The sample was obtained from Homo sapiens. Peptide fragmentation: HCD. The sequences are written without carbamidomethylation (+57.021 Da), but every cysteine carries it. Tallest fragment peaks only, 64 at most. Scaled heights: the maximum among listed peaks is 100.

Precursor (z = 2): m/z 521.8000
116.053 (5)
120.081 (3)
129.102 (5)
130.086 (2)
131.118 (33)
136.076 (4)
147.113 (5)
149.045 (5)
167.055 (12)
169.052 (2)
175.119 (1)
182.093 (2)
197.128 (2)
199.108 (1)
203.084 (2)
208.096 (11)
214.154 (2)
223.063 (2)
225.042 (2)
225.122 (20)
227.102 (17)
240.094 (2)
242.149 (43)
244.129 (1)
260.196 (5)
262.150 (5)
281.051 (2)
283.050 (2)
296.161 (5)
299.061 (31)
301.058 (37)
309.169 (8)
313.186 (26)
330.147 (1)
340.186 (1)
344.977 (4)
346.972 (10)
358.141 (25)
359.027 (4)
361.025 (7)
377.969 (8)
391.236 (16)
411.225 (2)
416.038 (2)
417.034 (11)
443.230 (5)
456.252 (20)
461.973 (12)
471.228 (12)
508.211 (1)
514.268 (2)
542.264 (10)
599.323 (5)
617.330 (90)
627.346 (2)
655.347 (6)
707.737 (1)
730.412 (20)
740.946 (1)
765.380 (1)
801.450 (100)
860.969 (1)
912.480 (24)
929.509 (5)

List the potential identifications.
LQALPEMLK
Estimated confidence: 0.99

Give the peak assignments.
129.10 is y1-H2O; 130.09 is y1-NH3; 147.11 is y1; 199.11 is PE-CO internal; 214.15 is a2; 225.12 is b2-NH3; 227.10 is PE internal; 242.15 is b2; 260.20 is y2; 296.16 is b3-NH3; 309.17 is y5 2+; 313.19 is b3; 340.19 is LPE internal; 358.14 is PEM internal; 391.24 is y3; 411.23 is ALPE internal; 456.25 is y8-H2O 2+; 471.23 is LPEM internal; 599.32 is y5-H2O; 617.33 is y5; 730.41 is y6; 801.45 is y7; 912.48 is y8-NH3; 929.51 is y8

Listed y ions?
y1, y2, y3, y5, y6, y7 and y8.